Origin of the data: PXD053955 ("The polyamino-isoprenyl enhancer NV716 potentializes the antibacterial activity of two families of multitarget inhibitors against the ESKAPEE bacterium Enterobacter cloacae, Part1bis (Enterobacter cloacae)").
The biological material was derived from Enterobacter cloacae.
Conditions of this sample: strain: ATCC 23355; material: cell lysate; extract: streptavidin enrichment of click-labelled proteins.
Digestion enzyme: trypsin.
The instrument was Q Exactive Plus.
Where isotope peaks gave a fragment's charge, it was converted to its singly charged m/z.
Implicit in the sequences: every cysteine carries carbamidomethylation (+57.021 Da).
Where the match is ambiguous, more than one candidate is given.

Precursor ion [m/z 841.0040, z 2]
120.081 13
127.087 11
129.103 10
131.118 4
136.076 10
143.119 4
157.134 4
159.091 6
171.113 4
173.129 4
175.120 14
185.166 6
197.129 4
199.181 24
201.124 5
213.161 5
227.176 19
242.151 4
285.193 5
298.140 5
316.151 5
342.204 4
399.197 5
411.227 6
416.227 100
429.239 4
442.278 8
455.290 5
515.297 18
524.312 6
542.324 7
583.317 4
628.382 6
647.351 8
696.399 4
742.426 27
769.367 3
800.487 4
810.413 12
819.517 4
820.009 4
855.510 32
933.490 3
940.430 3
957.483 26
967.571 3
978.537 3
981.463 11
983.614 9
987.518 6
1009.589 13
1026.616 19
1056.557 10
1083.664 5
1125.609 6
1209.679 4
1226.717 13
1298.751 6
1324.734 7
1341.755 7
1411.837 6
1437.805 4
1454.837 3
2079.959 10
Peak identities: 173.129 = int SI-CO; 175.120 = y1; 185.166 = int LV-CO; 197.129 = int VP; 199.181 = a2; 201.124 = int SI; 213.161 = int LV; 227.176 = b2; 285.193 = int IK(carb); 298.140 = int LDS-H2O; 316.151 = int LDS; 342.204 = int ILD; 399.197 = y4-NH3; 416.227 = y4; 429.239 = int ILDS; 455.290 = b4; 515.297 = y5; 524.312 = b5-H2O; 542.324 = b5; 628.382 = y6; 742.426 = y7; 855.510 = y8; 1009.589 = y9-NH3; 1026.616 = y9; 1226.717 = y11; 1324.734 = y12-NH3; 1341.755 = y12; 1437.805 = y13-NH3; 1454.837 = y13
Putative peptide: IILDSIK(carb)LNLVPGSR
ID confidence: 90%
Competing matches: -
Elemental formula: C75H133N21O22
Calculated monoisotopic mass: 1679.9934 Da
Precursor error: +0.0 ppm
Explained intensity: 61%
Cleavages seen: 11 of 14
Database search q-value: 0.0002
Residues whose order the peaks leave open: P12-S14